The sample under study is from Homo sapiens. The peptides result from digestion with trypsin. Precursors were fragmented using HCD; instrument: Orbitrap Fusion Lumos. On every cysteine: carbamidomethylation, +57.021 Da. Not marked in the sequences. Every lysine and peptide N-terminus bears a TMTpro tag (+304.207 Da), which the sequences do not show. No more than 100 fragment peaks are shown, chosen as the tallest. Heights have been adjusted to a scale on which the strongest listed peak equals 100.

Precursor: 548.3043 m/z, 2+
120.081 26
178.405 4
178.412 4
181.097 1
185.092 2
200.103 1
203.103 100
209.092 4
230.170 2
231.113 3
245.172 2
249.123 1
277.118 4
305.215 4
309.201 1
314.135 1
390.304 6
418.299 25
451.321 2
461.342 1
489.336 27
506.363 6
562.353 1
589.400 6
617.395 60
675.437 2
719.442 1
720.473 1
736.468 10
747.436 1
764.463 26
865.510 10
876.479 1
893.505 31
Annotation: 203.103 [y2+], 418.299 [b1+], 489.336 [b2+], 617.395 [b3+], 764.463 [b4+], 893.505 [b5+], 185.092 [y2-H2O+], 314.135 [y3-H2O+], 747.436 [b4-NH3+], 876.479 [b5-NH3+], 390.304 [a1+], 461.342 [a2+], 589.400 [a3+], 736.468 [a4+], 865.510 [a5+], 200.103 [AQ internal], 249.123 [FE-CO internal], 277.118 [FE internal], 120.081 [Imm-F], 305.215 [tag ion]
Best candidate: LAQFEPS
Conf.: 95%
Mods: only the fixed ones
Backbone bonds with an ion: 5 of 6
Precursor neutral mass: 1094.594 Da